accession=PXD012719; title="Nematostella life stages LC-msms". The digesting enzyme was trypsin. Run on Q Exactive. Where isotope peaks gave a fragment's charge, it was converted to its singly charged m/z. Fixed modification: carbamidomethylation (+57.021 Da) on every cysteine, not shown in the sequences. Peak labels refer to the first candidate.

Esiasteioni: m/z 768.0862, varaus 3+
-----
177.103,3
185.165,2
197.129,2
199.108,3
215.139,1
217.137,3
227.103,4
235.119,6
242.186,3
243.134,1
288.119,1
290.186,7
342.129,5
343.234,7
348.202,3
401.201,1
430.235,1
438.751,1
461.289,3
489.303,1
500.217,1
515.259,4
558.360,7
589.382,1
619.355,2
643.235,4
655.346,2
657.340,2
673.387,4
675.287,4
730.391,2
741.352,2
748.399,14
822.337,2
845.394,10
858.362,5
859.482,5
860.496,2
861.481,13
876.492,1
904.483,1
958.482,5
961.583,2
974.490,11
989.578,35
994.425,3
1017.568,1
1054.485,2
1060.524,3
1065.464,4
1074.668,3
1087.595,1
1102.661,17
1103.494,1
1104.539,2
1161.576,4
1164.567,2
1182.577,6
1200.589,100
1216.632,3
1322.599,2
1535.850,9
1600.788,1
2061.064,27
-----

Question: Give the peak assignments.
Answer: {"343.234": "y3", "558.360": "y5", "673.387": "y6", "430.235": "y7++", "974.490": "y8", "1200.589": "y10", "657.340": "y11++", "1600.788": "y14", "655.346": "y17+++", "2061.064": "y18", "730.391": "y19+++", "242.186": "b2", "589.382": "b5", "989.578": "b9", "1102.661": "b10", "1182.577": "y10-H2O", "961.583": "a9", "1074.668": "a10", "197.129": "internal-PV", "199.108": "internal-PE-CO", "215.139": "internal-EI-CO", "227.103": "internal-PE", "235.119": "internal-PH", "243.134": "internal-EI", "288.119": "internal-SAE", "342.129": "internal-PED", "348.202": "internal-PHL", "401.201": "internal-LSAE", "461.289": "internal-PHLL", "619.355": "internal-PHLLSA", "643.235": "internal-PEDWD"}

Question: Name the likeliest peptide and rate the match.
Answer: LKPHLLSAEIPEDWDSKPVK (confidence 99%)